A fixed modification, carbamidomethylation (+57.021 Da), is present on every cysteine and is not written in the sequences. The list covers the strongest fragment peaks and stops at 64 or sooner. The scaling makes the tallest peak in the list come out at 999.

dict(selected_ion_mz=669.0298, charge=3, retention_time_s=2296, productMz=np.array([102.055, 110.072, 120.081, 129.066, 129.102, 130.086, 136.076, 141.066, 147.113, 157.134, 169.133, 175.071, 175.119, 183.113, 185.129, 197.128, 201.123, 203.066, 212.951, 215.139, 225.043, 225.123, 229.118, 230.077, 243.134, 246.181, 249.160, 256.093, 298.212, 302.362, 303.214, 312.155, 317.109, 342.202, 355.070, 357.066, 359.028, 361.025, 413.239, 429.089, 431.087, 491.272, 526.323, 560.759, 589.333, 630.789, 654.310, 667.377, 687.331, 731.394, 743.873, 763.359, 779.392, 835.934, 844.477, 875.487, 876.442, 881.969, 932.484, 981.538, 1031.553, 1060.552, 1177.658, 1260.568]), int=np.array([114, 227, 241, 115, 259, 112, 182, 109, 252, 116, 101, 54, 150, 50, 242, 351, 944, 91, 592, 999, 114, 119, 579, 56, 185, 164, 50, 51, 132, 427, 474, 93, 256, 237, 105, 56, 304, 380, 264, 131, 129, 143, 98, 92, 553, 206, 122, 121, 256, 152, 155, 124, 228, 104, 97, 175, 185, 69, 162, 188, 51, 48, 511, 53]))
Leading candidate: EISDNLGVPVHLNIEEVK (0.90)
Formula: C88H145N23O30
Precursor error: +7.4 ppm
Intensity explained: 35%
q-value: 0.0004
Protein: Small ribosomal subunit protein uS3 (rpsC, Q5ZYN7)
Protein positions: 89-106
Neutral mass: 2004.068 Da
Peaks accounted for:
147.11,y1
246.18,y2
731.39,y6
844.48,y7
981.54,y8
491.27,y8++
1177.66,y10
589.33,y10++
667.38,y12++
881.97,y16++
243.13,b2
129.10,y1-H2O
130.09,y1-NH3
225.12,b2-H2O
312.16,b3-H2O
654.31,b6-H2O
102.06,a1
215.14,a2
317.11,SDN internal
110.07,Imm-H

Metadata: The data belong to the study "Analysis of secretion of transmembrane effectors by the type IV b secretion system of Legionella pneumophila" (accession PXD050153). The specimen is from Legionella pneumophila. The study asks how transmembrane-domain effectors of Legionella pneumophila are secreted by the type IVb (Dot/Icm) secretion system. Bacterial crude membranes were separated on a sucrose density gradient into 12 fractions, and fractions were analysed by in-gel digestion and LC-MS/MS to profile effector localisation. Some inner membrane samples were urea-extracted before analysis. Digested with trypsin. Note that the data were acquired on Q Exactive with HCD fragmentation.